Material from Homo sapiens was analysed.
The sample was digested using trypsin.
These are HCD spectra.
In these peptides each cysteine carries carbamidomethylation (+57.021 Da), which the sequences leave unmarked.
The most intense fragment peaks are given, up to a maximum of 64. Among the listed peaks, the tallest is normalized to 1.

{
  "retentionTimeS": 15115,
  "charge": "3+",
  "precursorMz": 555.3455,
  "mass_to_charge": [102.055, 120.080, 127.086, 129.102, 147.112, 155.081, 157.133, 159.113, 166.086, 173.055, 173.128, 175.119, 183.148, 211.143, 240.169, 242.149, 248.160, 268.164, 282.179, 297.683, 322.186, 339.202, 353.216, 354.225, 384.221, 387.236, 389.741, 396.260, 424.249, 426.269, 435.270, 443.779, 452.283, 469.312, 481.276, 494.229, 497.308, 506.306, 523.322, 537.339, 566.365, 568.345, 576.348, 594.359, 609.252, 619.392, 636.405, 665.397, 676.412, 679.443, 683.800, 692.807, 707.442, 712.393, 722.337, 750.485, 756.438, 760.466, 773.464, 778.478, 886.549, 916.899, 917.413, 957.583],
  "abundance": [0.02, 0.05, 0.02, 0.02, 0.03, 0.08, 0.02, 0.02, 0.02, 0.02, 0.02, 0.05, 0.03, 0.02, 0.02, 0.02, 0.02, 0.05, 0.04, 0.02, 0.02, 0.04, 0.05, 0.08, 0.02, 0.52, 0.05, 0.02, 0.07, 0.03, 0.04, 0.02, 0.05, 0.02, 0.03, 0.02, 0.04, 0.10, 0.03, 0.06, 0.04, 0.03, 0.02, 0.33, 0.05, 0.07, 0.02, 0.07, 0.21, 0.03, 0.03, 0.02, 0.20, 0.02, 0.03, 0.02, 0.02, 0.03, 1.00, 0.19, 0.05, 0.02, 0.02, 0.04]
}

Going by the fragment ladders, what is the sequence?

A precursor at m/z 555.3455 with charge 3+ means a neutral mass of 1663.015 Da.

From the C-terminus, the y series, with water plus one proton (19.018) as its origin:
y1 175.119: +156.101 = R
y2 322.186: +147.067 = F
y3 435.270: +113.084 = L/I
y4 506.306: +71.036 = A
y5 619.392: +113.086 = L/I
y6 676.412: +57.020 = G
y7 773.464: +97.052 = P
y8 886.549: +113.085 = L/I
y9 957.583: +71.034 = A
Taking the last y ion from MH+ leaves 706.44 = a gap that this step does not resolve

b ladder, starting at 1.007 for a proton, read from the N-terminus:
b2 211.143: +210.136 = a gap, perhaps L/I + P
b3 282.179: +71.036 = A
b4 353.216: +71.037 = A
b5 424.249: +71.033 = A
b6 537.339: +113.090 = L/I
b7 594.359: +57.020 = G
b8 707.442: +113.083 = L/I
b9 778.478: +71.036 = A

Result: (210.136 Da)AAALGLALPGLALFR, incomplete where a mass is shown. L stands for leucine or isoleucine, which have the same mass.

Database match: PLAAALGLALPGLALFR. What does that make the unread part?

210.136 Da is PL, whose residues add up to 210.137.
The peptide's calculated mass is 1663.018 Da.

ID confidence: secure, 99%
Fragment annotation: 175.119 is y1 +R | 322.186 is y2 +F | 435.270 is y3 +L | 506.306 is y4 +A | 619.392 is y5 +L | 676.412 is y6 +G | 773.464 is y7 +P | 387.236 is y7++ | 886.549 is y8 +L | 443.779 is y8++ | 957.583 is y9 +A | 211.143 is b2 +PL | 282.179 is b3 +A | 353.216 is b4 +A | 424.249 is b5 +A | 537.339 is b6 +L | 594.359 is b7 +G | 707.442 is b8 +L | 778.478 is b9 +A | 756.438 is y7-NH3 | 576.348 is b7-H2O | 760.466 is b9-H2O | 183.148 is a2 | 396.260 is a5 | 566.365 is a7 | 679.443 is a8 | 750.485 is a9 | 127.086 is int(PG-CO) | 155.081 is int(PG) | 242.149 is int(ALG) | 268.164 is int(LPG) | 339.202 is int(ALPG) | 452.283 is int(PGLAL) | 120.080 is imm(F)